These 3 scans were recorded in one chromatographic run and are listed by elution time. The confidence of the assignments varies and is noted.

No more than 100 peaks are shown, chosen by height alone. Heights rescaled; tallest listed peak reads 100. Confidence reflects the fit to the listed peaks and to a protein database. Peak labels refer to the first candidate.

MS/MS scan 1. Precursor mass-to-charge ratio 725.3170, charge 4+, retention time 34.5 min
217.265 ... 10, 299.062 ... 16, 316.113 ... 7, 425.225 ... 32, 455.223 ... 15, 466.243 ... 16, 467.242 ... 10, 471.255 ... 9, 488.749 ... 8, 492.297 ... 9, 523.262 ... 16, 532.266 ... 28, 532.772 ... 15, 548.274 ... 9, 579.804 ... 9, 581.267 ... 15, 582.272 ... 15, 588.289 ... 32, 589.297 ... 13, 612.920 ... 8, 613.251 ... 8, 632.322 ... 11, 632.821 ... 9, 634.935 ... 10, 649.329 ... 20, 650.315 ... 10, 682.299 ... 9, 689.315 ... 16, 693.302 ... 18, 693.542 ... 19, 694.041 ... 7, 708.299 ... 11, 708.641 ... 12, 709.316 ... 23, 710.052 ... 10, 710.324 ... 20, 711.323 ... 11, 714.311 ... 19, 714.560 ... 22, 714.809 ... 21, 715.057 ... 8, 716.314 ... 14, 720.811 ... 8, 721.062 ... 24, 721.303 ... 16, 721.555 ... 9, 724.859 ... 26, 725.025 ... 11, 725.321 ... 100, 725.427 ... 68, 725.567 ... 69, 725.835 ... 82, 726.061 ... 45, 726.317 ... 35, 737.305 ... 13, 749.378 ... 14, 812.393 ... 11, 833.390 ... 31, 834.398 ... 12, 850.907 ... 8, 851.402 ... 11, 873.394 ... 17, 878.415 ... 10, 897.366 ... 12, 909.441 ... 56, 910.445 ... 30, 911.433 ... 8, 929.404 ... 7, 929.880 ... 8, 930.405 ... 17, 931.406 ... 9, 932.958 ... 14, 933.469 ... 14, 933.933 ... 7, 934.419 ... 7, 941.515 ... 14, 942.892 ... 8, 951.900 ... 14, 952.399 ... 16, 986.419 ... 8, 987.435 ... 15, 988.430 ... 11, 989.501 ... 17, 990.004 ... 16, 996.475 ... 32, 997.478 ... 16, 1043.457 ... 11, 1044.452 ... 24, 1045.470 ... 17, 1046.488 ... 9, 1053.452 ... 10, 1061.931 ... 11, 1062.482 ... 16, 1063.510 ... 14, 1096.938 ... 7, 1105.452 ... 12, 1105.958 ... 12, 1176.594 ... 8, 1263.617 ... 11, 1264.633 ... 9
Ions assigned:
749.378 y6
878.415 y7 +E
1062.482 y9 +PS
951.900 y17(2+)
634.935 y17(3+)
1061.931 y19(2+) +GY
708.299 y19(3+)
1105.452 y20(2+) +S
737.305 y20(3+)
425.225 b4
588.289 b5 +Y
833.390 b8 +TSG
1045.470 y9-NH3
942.892 y17-H2O(2+)
1053.452 y19-NH3(2+)
1096.938 y20-NH3(2+)
720.811 p-H2O(4+)
721.062 p-NH3(4+)
589.297 b5 13C
834.398 b8 13C
952.399 y17(2+) 13C
1105.958 y20(2+) 13C
ID: RGPNYTSGYGTNSELSNPSETESERK plus a calcium ion in place of two protons (+37.947 Da), site not determined (confidence 40%) / another sequence or form (confidence 60%)
Measured neutral mass: 2897.239 Da

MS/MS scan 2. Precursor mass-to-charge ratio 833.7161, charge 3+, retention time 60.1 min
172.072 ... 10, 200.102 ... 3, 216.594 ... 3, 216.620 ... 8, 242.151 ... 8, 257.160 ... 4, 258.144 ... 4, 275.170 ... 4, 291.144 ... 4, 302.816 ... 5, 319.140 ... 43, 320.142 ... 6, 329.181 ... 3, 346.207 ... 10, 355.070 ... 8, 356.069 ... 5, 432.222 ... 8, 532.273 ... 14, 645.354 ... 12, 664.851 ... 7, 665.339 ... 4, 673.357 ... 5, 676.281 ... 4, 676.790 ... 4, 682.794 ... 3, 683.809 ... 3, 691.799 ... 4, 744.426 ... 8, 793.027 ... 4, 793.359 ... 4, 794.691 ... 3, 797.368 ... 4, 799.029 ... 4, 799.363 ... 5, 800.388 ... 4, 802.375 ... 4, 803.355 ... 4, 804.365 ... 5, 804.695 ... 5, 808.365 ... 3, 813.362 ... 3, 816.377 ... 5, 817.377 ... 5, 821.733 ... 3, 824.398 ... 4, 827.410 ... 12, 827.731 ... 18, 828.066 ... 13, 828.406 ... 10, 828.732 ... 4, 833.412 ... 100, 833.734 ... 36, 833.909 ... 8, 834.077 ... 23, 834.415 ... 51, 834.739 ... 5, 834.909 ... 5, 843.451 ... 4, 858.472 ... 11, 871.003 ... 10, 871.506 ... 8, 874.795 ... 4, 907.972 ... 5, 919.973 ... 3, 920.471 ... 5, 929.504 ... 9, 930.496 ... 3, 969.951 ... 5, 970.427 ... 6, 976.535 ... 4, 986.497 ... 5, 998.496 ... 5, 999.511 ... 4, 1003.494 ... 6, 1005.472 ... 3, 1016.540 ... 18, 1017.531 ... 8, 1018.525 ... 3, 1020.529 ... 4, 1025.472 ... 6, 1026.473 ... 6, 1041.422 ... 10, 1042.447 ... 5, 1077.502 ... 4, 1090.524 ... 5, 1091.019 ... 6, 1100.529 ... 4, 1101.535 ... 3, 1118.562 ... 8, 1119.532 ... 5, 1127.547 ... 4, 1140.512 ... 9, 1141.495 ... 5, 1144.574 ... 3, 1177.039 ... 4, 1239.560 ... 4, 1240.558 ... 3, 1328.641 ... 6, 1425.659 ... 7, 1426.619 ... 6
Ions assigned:
275.170 y2 +QK
346.207 y3 +A
532.273 y5 +GE
645.354 y6 +L
744.426 y7 +V
858.472 y8 +N
929.504 y9 +A
1016.540 y10 +S
1144.574 y11 +Q
664.851 y13(2+) +PS
970.427 y18(2+)
172.072 b2 +NG
319.140 b3 +F
432.222 b4 +I
1177.039 b22(2+)
257.160 y2-H2O
258.144 y2-NH3
329.181 y3-NH3
1127.547 y11-NH3
1025.472 y19-H2O(2+)
291.144 a3
320.142 b3 13C
ID: NGFIQSLKDDPSQSANVLGEAQK, carrying an iron(III) ion in place of three protons (+52.911 Da) at an undetermined site (confidence 90%)
Measured neutral mass: 2498.126 Da

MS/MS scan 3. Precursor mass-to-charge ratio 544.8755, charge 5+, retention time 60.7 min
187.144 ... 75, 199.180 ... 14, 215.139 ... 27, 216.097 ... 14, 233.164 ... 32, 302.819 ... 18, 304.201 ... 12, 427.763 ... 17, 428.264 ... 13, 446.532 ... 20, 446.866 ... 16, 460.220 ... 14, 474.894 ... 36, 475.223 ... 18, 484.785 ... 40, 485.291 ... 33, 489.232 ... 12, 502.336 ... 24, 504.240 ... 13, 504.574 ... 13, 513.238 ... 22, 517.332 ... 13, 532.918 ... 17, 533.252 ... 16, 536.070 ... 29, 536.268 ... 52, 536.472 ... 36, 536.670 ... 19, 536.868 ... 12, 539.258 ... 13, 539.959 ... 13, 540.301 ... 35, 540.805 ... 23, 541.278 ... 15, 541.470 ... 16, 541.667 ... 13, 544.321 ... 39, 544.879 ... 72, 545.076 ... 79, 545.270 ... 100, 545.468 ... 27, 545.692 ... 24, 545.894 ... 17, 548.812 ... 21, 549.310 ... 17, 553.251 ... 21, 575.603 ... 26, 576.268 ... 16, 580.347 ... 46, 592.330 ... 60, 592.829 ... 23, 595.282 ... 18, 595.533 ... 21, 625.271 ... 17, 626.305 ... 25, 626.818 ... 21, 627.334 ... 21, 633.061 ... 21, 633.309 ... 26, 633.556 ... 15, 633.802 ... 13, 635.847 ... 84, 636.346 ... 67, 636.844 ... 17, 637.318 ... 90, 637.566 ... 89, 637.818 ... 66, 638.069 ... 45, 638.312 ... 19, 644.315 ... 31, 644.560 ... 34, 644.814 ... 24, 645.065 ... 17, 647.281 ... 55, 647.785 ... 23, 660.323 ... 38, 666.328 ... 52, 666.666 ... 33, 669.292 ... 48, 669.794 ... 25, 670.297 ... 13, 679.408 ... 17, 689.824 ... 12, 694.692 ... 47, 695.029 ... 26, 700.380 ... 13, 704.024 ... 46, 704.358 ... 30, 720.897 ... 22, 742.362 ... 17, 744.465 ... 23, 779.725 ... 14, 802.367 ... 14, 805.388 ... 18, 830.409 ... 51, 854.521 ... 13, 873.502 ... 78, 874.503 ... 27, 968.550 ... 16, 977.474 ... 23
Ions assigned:
854.521 y8
427.763 y8(2+)
484.785 y9(2+) +N
548.812 y10(2+) +Q
592.330 y11(2+) +S
635.847 y12(2+) +S
720.897 y14(2+) +GL
669.292 b12(2+)
540.301 y10-NH3(2+)
627.334 y12-NH3(2+)
977.474 b19-H3PO4(2+)
541.278 p-H2O(5+)
541.470 p-NH3(5+)
544.879 p(5+)
428.264 y8(2+) 13C
485.291 y9(2+) 13C
540.805 y10-NH3(2+) 13C
541.667 p-NH3(5+) 13C
545.076 p(5+) 13C
549.310 y10(2+) 13C
592.829 y11(2+) 13C
636.346 y12(2+) 13C
636.844 y12(2+) 13C2
669.794 b12(2+) 13C
670.297 b12(2+) 13C2
ID: S[+79.9663]TARTENPVIMGLSSQNGQLRGPVK (confidence 70%) / START[+79.9663]ENPVIMGLSSQNGQLRGPVK (confidence 10%) / ST[+79.9663]ARTENPVIMGLSSQNGQLRGPVK (confidence 10%)
Localization is not certain.
Measured neutral mass: 2719.341 Da

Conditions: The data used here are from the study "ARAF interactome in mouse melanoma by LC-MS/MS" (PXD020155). The sample was sourced from Mus musculus. Experimental condition: strain: NRAS-mutated mouse melanoma cells; material: cultured melanoma cells; medium: HAM F-12 with 10% fetal bovine serum; extract: anti-ARAF immunoprecipitation, on-bead tryptic digest. Digestion enzyme: trypsin. Instrument: Q Exactive HF-X, HCD.